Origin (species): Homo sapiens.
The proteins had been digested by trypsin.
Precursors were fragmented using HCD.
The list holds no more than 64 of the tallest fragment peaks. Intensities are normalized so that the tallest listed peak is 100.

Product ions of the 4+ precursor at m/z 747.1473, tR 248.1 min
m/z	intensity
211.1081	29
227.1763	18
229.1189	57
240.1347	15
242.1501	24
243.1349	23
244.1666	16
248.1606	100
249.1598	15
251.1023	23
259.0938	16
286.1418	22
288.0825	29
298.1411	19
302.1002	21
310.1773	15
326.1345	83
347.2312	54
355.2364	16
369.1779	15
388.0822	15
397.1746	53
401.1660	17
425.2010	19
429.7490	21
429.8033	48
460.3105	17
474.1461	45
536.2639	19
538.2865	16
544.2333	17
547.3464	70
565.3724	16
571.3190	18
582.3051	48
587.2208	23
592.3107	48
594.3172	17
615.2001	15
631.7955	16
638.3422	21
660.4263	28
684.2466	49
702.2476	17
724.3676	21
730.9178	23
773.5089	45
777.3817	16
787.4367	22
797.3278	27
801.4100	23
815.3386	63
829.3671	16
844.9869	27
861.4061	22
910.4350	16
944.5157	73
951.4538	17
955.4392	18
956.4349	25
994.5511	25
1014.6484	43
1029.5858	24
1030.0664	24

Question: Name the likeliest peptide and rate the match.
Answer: EVDADGDLIAVSNLNDSDKLQLLSLVTK
Confidence in the match: 0.99

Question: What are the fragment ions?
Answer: 248.1606 y2 | 347.2312 y3 | 460.3105 y4 | 547.3464 y5 | 660.4263 y6 | 773.5089 y7 | 1014.6484 y9 | 787.4367 y14^2 | 944.5157 y17^2 | 1029.5858 y19^2 | 229.1189 b2 | 587.2208 b6 | 702.2476 b7 | 815.3386 b8 | 211.1081 b2-H2O | 326.1345 b3-H2O | 397.1746 b4-H2O | 684.2466 b7-H2O | 797.3278 b8-H2O | 227.1763 int LI | 242.1501 int LQ | 288.0825 int DGD | 401.1660 int VDAD

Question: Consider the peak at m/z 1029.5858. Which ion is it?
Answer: m/z 1029.5858 corresponds to y19^2, i.e. the last 19 residues (AVSNLNDSDKLQLLSLVTK), charge 2+.

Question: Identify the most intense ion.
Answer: m/z 248.1606 is assigned as y2, that is, the last 2 residues (TK), charge 1+.

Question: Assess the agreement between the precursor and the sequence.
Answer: We calculate m/z 747.1461, so the error is +1.6 ppm.

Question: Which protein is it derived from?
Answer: Gasdermin-E (GSDME, O60443), residues 12 to 39.